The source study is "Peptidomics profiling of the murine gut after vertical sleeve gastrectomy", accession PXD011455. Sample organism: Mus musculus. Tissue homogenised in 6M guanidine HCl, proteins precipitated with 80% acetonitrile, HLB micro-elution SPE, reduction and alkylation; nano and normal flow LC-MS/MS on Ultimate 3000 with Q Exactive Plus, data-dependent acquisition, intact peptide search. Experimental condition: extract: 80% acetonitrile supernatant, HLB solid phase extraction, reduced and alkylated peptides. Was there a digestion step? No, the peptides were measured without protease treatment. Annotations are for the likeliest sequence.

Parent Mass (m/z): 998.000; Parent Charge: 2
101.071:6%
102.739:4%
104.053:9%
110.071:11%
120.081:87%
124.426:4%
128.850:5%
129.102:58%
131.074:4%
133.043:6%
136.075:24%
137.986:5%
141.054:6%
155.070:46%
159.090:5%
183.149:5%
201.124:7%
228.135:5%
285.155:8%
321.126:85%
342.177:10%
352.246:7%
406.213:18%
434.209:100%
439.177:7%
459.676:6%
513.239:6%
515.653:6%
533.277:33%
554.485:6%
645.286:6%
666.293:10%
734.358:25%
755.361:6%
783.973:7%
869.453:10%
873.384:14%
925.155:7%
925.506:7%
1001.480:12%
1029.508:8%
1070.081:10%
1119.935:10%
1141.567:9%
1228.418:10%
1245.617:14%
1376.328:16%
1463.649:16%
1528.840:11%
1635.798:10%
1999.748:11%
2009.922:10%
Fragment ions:
104.053: Imm-M
120.081: Imm-F
228.135: int(GGL)
285.155: y4-H2O
321.126: b2
406.213: a3
434.209: b3
533.277: b4
645.286: y10
734.358: b6
873.384: y14
1001.480: y15
1635.798: b18
Proposed peptide: (+42.01)-MFLVNSFLKGGGGGGGGGGLGGG, probability 90%
Modifications: acetylation on the N-terminus | Calculated mass: 1993.9680 Da | Matched intensity: 50% | Bonds covered: 8 of 22 | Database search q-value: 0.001 | Taxon: Mus musculus | Order taken from the database: M1-F2, N5-S6, F7-L8, G19-G23